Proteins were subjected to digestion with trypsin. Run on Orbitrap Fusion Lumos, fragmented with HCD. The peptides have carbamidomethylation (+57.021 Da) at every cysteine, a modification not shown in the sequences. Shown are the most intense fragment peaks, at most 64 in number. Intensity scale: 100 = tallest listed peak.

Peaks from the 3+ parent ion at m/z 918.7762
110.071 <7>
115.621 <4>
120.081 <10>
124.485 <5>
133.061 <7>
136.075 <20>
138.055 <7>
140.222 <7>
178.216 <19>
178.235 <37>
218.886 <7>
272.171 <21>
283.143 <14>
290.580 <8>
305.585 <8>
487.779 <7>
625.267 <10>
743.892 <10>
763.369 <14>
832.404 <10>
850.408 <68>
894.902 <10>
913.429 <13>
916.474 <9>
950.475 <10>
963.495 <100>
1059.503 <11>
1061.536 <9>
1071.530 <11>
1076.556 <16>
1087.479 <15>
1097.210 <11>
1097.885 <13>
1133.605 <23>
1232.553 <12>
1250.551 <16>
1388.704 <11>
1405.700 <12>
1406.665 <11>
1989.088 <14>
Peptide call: FYDAQFSDLYVGTNGIISTQDFPR
Certainty: 0.90
PTMs: none
Explained intensity: 59%
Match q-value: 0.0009
Observed mass: 2753.307 Da
Marked peaks: y2 (272.17) | y6 (763.37) | y7 (850.41) | y8 (963.50) | y9 (1076.56) | y10 (1133.61) | y13 (1405.70) | b5 (625.27) | b9 (1087.48) | b10 (1250.55) | y7-H2O (832.40) | y13-NH3 (1388.70) | y14-H2O 2+ (743.89) | a2 (283.14) | imm F (120.08) | imm Y (136.08)